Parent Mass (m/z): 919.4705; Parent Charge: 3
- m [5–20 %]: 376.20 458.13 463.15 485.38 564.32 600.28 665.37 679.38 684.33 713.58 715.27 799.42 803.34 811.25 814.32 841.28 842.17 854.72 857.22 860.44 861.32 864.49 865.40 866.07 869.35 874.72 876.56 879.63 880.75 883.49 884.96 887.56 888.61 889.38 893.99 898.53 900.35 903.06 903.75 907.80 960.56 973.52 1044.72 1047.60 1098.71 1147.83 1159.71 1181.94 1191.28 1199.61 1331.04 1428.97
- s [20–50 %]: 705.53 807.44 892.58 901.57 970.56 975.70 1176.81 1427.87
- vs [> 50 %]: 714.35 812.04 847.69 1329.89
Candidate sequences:
1. [TMT6plex]-VGVGTC[Carbamidomethyl]GIADK[Acetyl]PMTQYQDTSK[TMT6plex]: 99%
Modified residues: a TMT 6/10/11-plex tag on the N-terminus, carbamidomethylation on C6, acetylation on K11 and a TMT 6/10/11-plex tag on K21; Intensity explained: 50%; Bond coverage: 15 of 20; Neutral mass: 2755.390 Da
Peak assignments:
376.20 → y1
463.15 → y2
485.38 → b3
564.32 → y3
665.37 → b11^2
679.38 → y4
714.35 → y10^2 or b12^2
799.42 → y11^2
803.34 → b6
807.44 → y5
857.22 → y12^2
860.44 → b7
883.49 → y13-H2O^2
892.58 → y13^2
893.99 → b15^2
970.56 → y6
973.52 → b8
975.70 → b16^2
1044.72 → b9
1098.71 → y7
1147.83 → b19^2
1159.71 → b10
1191.28 → b20^2
1199.61 → y8
1329.89 → b11
1331.04 → b11 iso1
1427.87 → y10
1428.97 → y10 iso1

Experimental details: Source organism: Homo sapiens. Sample conditions: material: cells; health: high grade serous ovarian cancer; extract: acetyl-lysine peptide enrichment (acetylome); multiplexed conditions: cell line pairs (platinum-sensitive and resistant), carboplatin 8 h, 24 h or vehicle, plus bridge channel. The peptides come from proteins digested with trypsin. Peptides were fragmented with CID and the spectra were recorded on Orbitrap Fusion. Expect fragment mass errors of up to 0.5 m/z.